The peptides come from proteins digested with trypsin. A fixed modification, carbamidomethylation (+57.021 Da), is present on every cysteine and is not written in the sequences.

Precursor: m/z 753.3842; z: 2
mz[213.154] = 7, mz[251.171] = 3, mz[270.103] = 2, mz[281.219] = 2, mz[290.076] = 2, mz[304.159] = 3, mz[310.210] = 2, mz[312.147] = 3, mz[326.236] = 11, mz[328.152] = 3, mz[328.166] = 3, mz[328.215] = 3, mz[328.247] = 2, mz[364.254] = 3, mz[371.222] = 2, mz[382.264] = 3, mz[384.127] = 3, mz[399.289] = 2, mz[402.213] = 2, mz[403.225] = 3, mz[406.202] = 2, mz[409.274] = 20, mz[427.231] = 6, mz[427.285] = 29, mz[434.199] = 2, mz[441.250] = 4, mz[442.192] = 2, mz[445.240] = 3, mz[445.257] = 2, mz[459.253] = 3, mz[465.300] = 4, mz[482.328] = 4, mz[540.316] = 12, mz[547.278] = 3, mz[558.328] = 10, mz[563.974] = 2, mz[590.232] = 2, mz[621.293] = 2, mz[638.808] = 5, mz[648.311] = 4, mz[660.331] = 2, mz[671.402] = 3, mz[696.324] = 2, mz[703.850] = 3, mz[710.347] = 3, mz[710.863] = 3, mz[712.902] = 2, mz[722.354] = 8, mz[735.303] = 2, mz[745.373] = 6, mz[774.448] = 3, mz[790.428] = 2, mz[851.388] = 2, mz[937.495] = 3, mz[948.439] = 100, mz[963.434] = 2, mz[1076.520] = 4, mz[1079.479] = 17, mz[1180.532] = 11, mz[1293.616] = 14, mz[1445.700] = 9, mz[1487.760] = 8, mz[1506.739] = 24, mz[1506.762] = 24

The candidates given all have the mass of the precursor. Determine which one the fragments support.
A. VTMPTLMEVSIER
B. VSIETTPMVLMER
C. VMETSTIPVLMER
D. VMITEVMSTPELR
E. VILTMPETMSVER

Selected: E, VILTMPETMSVER. The number of matched b and y ions is 2 for A, 3 for B, 2 for C, 2 for D and 12 for E.

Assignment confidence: 0.99
Ion assignments: b(2) at 213.154, y(2) at 304.159, b(3) at 326.236, y(3) at 403.225, b(4)-H2O at 409.274, b(4) at 427.285, b(5)-H2O at 540.316, b(5) at 558.328, y(5) at 621.293, y(11)-NH3^2 at 638.808, y(12)^2 at 703.850, y(6) at 722.354, y(7) at 851.388, y(8) at 948.439, y(9) at 1079.479, y(10) at 1180.532, y(11) at 1293.616